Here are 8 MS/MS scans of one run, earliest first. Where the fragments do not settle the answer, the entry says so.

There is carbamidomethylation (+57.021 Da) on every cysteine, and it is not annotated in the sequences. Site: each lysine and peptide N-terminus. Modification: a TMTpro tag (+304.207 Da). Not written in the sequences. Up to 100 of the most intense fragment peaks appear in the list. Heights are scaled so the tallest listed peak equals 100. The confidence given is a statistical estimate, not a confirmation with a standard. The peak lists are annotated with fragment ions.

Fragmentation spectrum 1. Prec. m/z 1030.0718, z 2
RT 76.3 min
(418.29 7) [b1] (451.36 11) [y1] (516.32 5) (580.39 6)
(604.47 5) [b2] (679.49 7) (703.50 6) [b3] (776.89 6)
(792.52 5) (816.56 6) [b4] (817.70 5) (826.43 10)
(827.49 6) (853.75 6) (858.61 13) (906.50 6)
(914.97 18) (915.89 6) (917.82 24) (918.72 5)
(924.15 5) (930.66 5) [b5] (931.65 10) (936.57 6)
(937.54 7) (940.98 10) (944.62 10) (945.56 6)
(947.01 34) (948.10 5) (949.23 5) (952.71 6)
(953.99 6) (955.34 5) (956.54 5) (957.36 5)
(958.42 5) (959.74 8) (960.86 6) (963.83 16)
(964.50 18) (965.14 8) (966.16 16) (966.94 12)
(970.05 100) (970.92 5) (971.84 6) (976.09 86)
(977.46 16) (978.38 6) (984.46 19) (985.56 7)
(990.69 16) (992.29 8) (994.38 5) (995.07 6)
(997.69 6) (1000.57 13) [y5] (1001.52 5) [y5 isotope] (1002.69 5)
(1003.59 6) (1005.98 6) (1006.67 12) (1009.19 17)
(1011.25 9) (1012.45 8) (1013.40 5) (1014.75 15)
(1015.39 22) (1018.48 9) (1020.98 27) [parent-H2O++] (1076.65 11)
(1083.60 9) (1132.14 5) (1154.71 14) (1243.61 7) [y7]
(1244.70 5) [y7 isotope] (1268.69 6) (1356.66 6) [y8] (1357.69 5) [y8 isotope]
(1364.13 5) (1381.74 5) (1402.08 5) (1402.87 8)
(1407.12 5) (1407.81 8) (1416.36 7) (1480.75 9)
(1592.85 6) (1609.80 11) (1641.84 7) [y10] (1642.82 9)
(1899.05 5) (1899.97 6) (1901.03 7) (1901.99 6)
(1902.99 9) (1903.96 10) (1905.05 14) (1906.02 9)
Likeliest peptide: IWVLNEEQEYK - 70%
Measured neutral mass: 2058.129 Da

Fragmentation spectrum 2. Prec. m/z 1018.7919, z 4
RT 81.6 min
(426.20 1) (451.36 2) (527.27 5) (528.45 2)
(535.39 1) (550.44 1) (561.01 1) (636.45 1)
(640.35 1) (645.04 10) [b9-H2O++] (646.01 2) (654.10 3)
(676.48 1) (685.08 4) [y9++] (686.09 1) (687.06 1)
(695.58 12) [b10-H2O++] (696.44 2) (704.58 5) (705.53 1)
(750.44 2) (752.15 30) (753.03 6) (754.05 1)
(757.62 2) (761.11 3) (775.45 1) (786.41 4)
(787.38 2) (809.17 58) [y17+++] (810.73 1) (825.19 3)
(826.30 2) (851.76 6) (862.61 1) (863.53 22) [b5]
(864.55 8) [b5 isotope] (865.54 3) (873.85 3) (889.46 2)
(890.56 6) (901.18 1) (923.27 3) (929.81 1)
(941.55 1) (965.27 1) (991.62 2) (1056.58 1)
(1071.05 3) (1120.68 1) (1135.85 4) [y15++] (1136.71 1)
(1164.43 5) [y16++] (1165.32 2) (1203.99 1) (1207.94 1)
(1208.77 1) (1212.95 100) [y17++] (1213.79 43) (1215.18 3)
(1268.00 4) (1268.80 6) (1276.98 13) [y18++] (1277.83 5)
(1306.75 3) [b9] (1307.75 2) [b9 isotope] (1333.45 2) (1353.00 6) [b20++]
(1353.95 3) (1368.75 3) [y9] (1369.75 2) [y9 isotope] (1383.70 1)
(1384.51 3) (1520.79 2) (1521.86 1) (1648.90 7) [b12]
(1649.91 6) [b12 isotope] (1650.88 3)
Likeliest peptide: MVTNLPCSVTLQPGPEDAGKPCGIDFEVK - 99%
Monoisotopic mass: 4071.1301 Da | Measured neutral mass: 4071.138 Da | Residues the ladder does not order: M1-L5, P6-V9, T10-L11, P15-K20, P21-K29

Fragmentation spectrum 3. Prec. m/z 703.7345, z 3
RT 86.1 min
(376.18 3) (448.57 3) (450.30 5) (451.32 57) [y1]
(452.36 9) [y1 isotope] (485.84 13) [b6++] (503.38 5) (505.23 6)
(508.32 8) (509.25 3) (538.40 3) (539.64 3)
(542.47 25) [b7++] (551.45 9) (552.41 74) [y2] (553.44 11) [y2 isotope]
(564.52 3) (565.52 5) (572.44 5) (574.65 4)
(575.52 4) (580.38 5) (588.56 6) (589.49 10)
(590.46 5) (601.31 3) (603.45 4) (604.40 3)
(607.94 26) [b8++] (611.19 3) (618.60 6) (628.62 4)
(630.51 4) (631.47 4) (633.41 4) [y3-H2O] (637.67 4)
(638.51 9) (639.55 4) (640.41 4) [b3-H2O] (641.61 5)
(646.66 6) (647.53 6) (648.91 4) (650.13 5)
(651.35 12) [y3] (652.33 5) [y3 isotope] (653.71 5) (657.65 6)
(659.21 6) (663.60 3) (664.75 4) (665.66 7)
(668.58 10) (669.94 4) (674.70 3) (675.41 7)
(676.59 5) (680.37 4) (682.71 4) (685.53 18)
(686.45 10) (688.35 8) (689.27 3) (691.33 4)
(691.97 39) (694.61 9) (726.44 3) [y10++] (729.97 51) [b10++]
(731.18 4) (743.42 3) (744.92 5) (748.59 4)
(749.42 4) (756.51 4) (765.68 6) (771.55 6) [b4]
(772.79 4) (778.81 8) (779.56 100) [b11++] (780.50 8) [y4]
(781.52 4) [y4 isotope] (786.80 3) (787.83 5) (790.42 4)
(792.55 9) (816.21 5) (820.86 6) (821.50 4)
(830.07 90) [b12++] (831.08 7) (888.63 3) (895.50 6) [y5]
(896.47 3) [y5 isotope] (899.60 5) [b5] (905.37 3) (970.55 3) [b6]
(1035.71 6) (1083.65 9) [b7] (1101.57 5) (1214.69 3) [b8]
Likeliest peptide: PQQIQALMDEVTK - 99%
Monoisotopic mass: 2108.1797 Da | Measured neutral mass: 2108.182 Da | Residues the ladder does not order: P1-Q3

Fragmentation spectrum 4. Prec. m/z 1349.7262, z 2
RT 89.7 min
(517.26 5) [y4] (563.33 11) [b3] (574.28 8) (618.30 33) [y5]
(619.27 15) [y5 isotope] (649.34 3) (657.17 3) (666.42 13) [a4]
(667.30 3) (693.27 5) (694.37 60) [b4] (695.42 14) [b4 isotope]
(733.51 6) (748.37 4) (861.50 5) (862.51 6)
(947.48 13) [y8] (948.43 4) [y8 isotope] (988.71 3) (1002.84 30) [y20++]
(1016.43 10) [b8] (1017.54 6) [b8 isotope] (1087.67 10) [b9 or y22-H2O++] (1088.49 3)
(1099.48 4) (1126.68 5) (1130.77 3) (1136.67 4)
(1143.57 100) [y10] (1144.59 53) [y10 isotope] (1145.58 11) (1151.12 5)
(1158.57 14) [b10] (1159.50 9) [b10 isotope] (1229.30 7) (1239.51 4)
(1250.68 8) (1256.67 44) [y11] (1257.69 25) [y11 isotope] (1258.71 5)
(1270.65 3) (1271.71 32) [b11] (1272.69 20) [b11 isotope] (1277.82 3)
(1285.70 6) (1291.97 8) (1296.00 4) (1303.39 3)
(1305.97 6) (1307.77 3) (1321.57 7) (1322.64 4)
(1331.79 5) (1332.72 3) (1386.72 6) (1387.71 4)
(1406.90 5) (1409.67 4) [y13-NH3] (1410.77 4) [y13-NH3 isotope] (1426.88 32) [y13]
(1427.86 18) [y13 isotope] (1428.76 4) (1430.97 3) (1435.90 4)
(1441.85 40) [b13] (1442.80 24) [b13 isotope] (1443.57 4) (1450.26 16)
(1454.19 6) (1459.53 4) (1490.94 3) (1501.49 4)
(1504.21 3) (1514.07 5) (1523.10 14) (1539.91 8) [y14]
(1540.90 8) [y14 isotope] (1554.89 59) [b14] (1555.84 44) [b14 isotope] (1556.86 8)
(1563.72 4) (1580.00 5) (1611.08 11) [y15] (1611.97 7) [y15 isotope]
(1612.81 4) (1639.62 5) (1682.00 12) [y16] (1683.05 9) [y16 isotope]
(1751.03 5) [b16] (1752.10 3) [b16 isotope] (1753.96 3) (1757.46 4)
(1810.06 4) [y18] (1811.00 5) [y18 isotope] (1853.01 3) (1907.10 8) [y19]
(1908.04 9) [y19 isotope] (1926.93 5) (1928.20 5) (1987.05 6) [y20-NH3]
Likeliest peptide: NSGMPPGAAAIAVLPVTLDTPMNR selected as M+1 - 99%
Monoisotopic mass: 2696.4314 Da | Measured neutral mass: 2697.438 Da (M+1 peak) | Residues the ladder does not order: N1-G3, G7-A8, A12-V13, P15-V16, T17-D19, P21-R24

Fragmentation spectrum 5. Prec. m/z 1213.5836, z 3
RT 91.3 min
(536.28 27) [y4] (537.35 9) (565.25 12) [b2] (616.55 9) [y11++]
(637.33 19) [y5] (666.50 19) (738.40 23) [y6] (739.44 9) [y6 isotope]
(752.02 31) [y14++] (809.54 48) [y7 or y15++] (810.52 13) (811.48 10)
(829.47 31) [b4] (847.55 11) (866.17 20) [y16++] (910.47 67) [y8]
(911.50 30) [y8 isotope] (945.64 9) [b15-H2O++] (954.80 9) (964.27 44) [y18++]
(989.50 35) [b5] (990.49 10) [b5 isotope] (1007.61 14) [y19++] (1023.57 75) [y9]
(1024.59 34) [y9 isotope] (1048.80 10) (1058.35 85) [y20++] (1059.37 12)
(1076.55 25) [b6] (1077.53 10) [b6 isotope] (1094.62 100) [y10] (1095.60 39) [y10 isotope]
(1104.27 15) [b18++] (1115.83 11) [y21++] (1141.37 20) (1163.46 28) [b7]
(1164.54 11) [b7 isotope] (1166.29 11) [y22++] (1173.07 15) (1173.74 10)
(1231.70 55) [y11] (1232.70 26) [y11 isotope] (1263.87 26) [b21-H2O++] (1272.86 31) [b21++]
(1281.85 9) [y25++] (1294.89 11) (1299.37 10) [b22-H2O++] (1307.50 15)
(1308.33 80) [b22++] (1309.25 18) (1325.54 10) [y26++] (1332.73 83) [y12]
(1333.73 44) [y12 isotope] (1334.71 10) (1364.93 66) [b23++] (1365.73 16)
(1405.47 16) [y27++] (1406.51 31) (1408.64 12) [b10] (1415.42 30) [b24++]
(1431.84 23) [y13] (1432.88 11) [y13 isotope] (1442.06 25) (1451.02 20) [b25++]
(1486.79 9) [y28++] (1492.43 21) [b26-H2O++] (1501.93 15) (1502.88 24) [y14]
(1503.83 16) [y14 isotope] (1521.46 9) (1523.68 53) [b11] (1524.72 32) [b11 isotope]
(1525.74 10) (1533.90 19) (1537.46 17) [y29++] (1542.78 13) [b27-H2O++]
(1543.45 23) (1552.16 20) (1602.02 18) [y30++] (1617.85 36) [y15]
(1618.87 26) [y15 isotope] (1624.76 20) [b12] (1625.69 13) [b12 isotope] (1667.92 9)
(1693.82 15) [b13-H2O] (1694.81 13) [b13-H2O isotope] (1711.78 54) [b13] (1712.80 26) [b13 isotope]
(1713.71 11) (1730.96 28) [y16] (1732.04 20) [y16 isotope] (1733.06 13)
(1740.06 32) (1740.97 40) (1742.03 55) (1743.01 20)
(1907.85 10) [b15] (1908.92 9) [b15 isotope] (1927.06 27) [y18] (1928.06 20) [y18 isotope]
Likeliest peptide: METYCSSGSTDTSPVIDAVTHALTATTPYTR selected as M+1 - 99%
Monoisotopic mass: 3636.7248 Da | Measured neutral mass: 3637.729 Da (M+1 peak) | Residues the ladder does not order: G8-S9, P14-V15, P28-R31

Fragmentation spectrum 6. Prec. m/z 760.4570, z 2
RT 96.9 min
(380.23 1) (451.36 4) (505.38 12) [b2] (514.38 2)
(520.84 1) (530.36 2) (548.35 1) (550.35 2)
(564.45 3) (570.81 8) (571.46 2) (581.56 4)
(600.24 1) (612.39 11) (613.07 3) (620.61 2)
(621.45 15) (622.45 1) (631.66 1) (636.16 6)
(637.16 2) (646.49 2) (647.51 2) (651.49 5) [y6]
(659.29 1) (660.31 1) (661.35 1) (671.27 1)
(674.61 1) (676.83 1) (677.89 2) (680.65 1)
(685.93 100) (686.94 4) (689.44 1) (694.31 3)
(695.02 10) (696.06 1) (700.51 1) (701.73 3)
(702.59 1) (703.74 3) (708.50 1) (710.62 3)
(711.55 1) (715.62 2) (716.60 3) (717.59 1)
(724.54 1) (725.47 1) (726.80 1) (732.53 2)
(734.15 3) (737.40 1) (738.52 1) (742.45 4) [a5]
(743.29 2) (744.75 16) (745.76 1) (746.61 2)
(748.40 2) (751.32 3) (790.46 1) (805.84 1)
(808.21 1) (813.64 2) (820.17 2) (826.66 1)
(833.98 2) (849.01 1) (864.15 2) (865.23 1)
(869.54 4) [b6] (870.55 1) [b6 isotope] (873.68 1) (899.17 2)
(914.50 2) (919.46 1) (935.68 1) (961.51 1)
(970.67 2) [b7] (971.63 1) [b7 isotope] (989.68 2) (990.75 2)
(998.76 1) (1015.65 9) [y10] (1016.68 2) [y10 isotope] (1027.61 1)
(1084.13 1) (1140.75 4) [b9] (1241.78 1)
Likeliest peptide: TVPPAVTGITFL - 80%
Measured neutral mass: 1518.899 Da

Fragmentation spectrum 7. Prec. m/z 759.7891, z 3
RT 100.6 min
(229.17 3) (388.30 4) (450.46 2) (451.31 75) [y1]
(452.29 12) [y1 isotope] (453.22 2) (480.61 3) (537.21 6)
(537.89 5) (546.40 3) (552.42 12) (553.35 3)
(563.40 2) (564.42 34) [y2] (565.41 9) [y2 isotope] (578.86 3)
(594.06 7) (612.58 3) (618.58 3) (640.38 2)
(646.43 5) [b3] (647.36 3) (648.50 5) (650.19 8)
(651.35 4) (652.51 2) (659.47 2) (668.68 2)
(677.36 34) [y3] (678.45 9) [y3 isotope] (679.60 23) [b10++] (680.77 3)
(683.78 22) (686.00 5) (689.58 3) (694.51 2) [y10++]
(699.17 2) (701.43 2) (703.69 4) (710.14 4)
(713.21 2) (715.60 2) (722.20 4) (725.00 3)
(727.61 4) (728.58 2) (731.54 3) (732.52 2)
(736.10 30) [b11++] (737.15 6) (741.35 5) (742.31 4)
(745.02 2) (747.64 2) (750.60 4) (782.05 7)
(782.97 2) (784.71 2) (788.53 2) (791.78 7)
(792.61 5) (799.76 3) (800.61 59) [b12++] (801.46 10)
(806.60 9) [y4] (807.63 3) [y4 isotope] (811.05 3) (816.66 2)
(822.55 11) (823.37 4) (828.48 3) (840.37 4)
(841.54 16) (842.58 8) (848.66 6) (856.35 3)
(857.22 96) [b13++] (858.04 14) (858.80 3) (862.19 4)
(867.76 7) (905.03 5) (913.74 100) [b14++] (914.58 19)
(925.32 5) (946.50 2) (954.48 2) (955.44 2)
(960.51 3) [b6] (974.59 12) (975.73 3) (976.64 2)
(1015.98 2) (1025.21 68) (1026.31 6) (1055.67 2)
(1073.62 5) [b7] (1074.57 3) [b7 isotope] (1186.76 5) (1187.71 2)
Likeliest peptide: QNVDQALLNGLELLK selected as M+1 - 98%
Monoisotopic mass: 2275.3397 Da | Measured neutral mass: 2276.345 Da (M+1 peak) | Residues the ladder does not order: Q1-V3, D4-Q5, L8-G10

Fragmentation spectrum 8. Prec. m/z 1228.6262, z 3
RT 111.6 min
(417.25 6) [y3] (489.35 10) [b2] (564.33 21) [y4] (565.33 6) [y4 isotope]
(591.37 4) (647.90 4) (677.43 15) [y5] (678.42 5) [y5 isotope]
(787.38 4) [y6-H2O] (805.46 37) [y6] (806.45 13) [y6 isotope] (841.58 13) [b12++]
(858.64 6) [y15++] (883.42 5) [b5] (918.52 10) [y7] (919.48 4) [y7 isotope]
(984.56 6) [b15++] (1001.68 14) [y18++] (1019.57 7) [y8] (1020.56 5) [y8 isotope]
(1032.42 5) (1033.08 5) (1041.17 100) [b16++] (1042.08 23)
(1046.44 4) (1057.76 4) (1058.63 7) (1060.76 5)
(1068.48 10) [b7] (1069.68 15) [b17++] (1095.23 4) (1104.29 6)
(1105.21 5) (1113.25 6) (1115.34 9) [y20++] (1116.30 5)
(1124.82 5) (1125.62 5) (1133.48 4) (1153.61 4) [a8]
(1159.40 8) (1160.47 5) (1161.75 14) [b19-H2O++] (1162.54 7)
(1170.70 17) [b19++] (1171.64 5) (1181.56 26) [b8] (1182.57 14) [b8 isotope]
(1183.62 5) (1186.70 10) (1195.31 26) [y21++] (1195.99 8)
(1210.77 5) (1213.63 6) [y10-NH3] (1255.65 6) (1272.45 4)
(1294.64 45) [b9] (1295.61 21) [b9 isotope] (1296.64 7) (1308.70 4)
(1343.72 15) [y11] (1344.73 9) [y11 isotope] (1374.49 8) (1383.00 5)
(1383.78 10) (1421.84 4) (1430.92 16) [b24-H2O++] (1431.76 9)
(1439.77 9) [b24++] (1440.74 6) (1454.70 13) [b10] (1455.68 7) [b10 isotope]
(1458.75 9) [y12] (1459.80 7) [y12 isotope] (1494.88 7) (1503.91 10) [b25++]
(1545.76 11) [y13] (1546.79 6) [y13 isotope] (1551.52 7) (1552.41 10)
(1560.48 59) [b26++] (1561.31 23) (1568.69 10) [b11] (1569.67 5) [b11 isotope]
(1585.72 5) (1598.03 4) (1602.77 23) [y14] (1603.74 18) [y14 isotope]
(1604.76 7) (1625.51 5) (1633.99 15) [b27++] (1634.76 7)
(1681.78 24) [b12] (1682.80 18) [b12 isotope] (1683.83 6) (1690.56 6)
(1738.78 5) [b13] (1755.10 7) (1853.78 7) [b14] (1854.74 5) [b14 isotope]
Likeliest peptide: AISCM(+15.99)GQIICNLGDNLGSDLPNTLQIFLER selected as M+1 - 99%
Monoisotopic mass: 3681.8489 Da | Measured neutral mass: 3682.857 Da (M+1 peak) | Residues the ladder does not order: A1-I2, S3-M5, G6-Q7, L20-N22, L28-R30

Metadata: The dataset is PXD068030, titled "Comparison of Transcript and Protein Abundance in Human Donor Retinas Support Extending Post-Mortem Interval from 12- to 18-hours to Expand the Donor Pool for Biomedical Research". The sample derives from Homo sapiens. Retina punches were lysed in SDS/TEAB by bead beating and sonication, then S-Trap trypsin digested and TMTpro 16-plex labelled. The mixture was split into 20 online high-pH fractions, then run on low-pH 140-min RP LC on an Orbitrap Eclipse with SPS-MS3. Recorded for this sample: material: retina (macular punch inferior to fovea); mixed in multiplex: post-mortem interval 12 h and 18 h, 7 donors; fraction: high pH fraction 30% acetonitrile. Digestion enzyme: trypsin. Which instrument and fragmentation? Orbitrap Eclipse and CID. The fragment scans are low resolution (about ±0.5 m/z).